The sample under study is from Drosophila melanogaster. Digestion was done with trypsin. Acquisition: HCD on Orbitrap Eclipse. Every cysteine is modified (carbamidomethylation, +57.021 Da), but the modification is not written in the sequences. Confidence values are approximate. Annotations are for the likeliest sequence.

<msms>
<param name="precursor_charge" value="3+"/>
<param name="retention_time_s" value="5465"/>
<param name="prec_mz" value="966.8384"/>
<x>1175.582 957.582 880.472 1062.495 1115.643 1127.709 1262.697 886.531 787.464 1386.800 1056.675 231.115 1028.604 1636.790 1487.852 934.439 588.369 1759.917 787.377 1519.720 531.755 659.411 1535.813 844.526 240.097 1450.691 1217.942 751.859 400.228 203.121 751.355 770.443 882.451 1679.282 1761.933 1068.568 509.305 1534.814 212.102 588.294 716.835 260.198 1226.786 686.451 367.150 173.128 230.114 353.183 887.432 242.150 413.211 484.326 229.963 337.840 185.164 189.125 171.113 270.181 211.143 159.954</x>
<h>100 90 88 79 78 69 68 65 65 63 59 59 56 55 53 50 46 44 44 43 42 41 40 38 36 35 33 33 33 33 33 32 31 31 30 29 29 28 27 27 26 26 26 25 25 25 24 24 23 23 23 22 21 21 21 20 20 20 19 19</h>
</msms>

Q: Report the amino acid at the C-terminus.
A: K, that is, lysine.

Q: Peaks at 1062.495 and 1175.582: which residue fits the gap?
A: The residue matching the gap of 113.087 is leucine or isoleucine (L/I), residue mass 113.084.

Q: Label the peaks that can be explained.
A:
mz,ion
260.20,y2 +LK
588.37,y6
659.41,y7 +A
787.46,y8 +Q
886.53,y9 +V
957.58,y10 +A
1028.60,y11 +A
1115.64,y12 +S
1262.70,y13 +F
787.38,b6
934.44,b7 +F
1062.50,b8 +Q
531.76,b8++
1175.58,b9 +L
588.29,b9++
1450.69,b12 +SST
1636.79,b14 +SV
770.44,y8-NH3
716.84,b12-H2O++
1519.72,b13-H2O
171.11,int. AV
212.10,int. SAA-H2O
230.11,int. SAA
242.15,int. QL

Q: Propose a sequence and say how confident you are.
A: [Gln->pyro-Glu]-QENYRLFQLSSTSVFSAAVQAGLSALK, high, 99%

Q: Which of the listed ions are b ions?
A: b6, b7, b8, b9, b12 and b14.

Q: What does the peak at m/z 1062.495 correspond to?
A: The signal at m/z 1062.495 corresponds to b8, namely the first 8 residues (QENYRLFQ), charge 1+.

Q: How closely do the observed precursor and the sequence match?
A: Theory gives m/z 966.8381; the error is then +0.4 ppm.